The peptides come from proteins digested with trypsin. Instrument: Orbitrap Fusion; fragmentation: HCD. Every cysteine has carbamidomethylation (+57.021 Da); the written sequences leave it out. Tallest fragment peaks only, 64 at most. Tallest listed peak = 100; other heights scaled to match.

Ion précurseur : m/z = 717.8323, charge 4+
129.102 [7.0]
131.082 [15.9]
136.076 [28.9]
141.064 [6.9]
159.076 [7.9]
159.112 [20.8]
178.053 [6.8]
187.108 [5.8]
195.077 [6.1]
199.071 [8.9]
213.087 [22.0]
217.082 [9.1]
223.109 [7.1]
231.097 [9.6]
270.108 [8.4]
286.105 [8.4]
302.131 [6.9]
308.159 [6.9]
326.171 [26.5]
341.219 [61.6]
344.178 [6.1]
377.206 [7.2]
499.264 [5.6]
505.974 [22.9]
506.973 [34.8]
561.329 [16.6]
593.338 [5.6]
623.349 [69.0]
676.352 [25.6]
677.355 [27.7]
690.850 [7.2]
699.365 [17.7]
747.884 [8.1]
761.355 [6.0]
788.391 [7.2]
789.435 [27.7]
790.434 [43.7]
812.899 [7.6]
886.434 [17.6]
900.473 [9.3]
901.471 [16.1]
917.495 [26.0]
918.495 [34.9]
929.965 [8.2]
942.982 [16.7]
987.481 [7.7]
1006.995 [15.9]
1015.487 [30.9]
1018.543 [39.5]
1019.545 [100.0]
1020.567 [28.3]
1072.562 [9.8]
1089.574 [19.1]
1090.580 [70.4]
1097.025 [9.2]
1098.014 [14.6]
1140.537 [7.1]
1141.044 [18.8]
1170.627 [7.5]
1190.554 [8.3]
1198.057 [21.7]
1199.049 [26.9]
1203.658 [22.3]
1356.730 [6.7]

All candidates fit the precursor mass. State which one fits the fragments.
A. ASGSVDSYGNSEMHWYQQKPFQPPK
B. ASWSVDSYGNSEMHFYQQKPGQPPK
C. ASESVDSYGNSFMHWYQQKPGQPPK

The answer is ASESVDSYGNSFMHWYQQKPGQPPK, option C. The b and y ion matches total 2 for A, 4 for B and 12 for C.

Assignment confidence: 99%
Peak identities:
129.102 y1-H2O
131.082 a2
136.076 imm Y
141.064 b2-H2O
159.076 b2
270.108 b3-H2O
341.219 y3
623.349 y6
812.899 y13^2+
886.434 y14^2+
929.965 y15^2+
1006.995 y17-NH3^2+
1015.487 y17^2+
1097.025 y18^2+
1140.537 y19^2+
1141.044 y19^2+ M+1
1170.627 y10
1198.057 y20^2+
1356.730 y11
Probably co-isolated: ETLATQLDLAETK, charge 2, m/z 716.88; its peaks: b2 231.097, y3 377.206, y6 676.352, y7 789.435, y8 917.495, y9 1018.543, y10 1089.574